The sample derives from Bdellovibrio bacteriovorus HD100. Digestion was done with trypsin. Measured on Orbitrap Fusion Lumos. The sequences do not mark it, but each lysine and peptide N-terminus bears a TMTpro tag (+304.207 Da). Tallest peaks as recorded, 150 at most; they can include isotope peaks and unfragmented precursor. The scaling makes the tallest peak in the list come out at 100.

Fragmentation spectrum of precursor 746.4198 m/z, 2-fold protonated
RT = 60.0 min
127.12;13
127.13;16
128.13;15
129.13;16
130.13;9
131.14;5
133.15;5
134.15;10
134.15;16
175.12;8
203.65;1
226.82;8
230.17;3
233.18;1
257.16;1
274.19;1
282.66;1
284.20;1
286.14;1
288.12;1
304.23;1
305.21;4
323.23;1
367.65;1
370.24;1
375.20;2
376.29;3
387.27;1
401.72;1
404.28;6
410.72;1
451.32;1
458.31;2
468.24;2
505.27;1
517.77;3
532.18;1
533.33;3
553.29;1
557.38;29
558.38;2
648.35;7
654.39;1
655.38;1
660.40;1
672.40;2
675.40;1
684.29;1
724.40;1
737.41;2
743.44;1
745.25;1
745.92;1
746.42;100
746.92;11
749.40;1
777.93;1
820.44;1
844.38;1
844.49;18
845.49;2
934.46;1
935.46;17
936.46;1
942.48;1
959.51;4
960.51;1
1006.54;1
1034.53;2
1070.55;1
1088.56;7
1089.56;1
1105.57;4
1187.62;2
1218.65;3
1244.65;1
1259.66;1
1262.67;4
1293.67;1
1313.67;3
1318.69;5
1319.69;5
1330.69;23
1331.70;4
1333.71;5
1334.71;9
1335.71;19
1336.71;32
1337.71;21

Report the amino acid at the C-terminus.
R, arginine.

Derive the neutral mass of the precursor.
Mass (neutral) 1490.825 Da, computed as (m/z − 1.00728) × 2.

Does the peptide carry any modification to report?
No, none.

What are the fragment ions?
746.42 [precursor^2+], 557.38 [y(5)], 844.49 [y(8)], 935.46 [b(6)], 129.13 [tag reporter], 127.13 [tag reporter], 134.15 [tag reporter], 128.13 [tag reporter], 127.12 [tag reporter], 746.92 [precursor^2+ 13C], 134.15 [tag reporter], 130.13 [tag reporter], 175.12 [y(1)], 648.35 [b(3)], 1088.56 [y(10)], 404.28 [b(1)], 131.14 [tag reporter], 133.15 [tag reporter], 1105.57 [b(8)], 959.51 [y(9)], 305.21 [whole tag], 533.33 [b(2)], 376.29 [a(1)], 1218.65 [b(9)], 458.31 [y(4)], 1034.53 [b(7)], 737.41 [precursor-18^2+], 672.40 [y(6)], 845.49 [y(8) 13C], 558.38 [y(5) 13C], 257.16 [y(2)-17], 749.40 [b(4)], 1070.55 [y(10)-18], 743.44 [y(7)], 370.24 [y(3)-17], 820.44 [b(5)], 1089.56 [y(10) 13C], 936.46 [b(6) 13C], 274.19 [y(2)], 655.38 [y(6)-17], 654.39 [y(6)-18], 387.27 [y(3)], 284.20 [internal-VAL], 288.12 [internal-DTA], 286.14 [internal-ADV]

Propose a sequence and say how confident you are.
1) VEDTADVALVR (confidence 0.99)

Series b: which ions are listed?
b1, b2, b3, b4, b5, b6, b7, b8 and b9.